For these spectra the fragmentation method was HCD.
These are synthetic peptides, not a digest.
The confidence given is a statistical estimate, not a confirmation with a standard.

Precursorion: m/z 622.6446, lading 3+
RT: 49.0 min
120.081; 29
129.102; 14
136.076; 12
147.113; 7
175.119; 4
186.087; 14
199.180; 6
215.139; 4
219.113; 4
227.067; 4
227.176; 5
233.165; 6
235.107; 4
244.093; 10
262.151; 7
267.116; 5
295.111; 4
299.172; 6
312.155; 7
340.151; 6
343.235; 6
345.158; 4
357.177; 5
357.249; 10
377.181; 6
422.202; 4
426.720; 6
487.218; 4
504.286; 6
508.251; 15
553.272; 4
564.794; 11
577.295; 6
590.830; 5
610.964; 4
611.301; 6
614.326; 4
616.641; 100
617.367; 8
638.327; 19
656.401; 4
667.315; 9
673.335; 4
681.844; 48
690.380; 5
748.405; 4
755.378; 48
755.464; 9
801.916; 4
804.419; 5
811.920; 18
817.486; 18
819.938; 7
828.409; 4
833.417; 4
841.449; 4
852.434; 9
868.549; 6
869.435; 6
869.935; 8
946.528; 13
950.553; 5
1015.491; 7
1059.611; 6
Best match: QDIFSFLYGKNYSQR [confident, 99%]
Matched intensity: 61%
Bonds covered: 11 of 14
Observed mass: 1864.912 Da
Annotation: 120.08 immonium F | 136.08 immonium Y | 175.12 y1+ | 227.07 b2-NH3+ | 235.11 int FS | 244.09 b2+ | 340.15 b3-NH3+ | 357.18 b3+ | 426.72 y7++ | 487.22 b4-NH3+ | 508.25 y8++ | 553.27 y4+ | 564.79 y9++ | 616.64 prec-H2O+++ | 638.33 y10++ | 667.32 y5+ | 673.34 y11-NH3++ | 681.84 y11++ | 755.38 y12++ | 811.92 y13++ | 833.42 b7-H2O+ | 852.43 y7+ | 869.44 y14++ | 869.94 y14++ isotope | 1015.49 y8+